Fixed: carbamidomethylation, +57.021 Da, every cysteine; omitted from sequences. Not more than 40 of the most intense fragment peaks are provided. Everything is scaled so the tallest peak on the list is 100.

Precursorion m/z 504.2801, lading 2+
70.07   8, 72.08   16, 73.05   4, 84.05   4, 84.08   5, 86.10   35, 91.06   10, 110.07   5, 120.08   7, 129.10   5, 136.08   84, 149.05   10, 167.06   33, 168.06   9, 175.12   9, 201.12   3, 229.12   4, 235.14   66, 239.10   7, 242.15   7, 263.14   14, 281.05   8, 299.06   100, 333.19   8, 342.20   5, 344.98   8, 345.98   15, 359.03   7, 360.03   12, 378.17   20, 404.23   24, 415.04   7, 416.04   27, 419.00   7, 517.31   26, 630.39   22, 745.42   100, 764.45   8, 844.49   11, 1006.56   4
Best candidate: YVDLLAGTR
Reliability: firm
Formula: C45H74N12O14 | Mass error: +0.9 ppm | Bonds covered: 7 of 8 | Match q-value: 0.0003
Peak identities:
72.08: Imm-V
86.10: Imm-L/I
136.08: Imm-Y
175.12: y1
201.12: int(DL-CO)
229.12: int(DL)
235.14: a2
242.15: int(LAG)
263.14: b2
333.19: y3
342.20: int(DLL)
378.17: b3
404.23: y4
517.31: y5
630.39: y6
745.42: y7
844.49: y8

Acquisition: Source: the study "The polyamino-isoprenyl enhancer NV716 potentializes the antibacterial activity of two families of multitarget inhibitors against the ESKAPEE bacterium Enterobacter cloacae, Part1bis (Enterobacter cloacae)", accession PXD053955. Taxonomy: Enterobacter cloacae. The study tests whether the membrane-permeabilizing enhancer NV716 lets oxadiazolone (OX) and cyclipostin/cyclophostin (CyC) inhibitors act on Enterobacter cloacae. It identifies their protein targets by click-chemistry activity-based protein profiling. Cultures were treated with alkyne probes iBPyneOX or CyC32yne plus NV716, or DMSO plus NV716 as the control. Biotin-clicked proteins were enriched on streptavidin and compared by label-free quantification. Sample details: strain: ATCC 23355; material: cell lysate; extract: streptavidin enrichment of click-labelled proteins. Protein cleavage by trypsin. What were the spectra measured on? Q Exactive Plus. Processing: isotope clusters collapsed and converted to charge 1; other peaks left as measured.